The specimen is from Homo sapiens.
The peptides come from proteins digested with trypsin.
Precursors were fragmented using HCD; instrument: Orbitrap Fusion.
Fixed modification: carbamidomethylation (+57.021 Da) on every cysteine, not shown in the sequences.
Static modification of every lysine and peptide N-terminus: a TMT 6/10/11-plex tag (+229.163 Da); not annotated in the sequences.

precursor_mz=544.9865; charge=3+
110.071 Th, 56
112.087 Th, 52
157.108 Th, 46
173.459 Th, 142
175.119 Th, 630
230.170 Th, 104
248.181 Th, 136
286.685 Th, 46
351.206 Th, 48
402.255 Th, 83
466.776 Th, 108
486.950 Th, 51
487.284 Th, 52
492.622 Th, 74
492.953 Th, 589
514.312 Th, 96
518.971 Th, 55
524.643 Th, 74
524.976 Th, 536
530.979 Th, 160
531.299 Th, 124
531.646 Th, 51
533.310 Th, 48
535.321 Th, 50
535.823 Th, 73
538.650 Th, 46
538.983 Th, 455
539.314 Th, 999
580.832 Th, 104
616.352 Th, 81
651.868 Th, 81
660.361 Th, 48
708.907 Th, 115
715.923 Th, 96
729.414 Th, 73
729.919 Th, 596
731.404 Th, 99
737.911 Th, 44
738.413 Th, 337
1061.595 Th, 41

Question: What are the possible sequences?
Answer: KSEEEVAARR
Estimated confidence: confident, 99%
Runners-up: none found

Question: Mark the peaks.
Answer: 539.314 [p-17^3], 175.119 [y1], 729.919 [b9^2], 538.983 [p-18^3], 531.299 [b5^2], 466.776 [b4^2], 580.832 [b6^2], 230.170 [intact tag], 402.255 [y3], 616.352 [b7^2], 651.868 [b8^2], 112.087 [Imm-R-17], 351.206 [y6^2], 157.108 [y1-18], 286.685 [y5^2], 1061.595 [b5]

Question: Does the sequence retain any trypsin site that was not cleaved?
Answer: 2, namely after K1 and R9.

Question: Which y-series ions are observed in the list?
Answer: y1, y3, y5 and y6.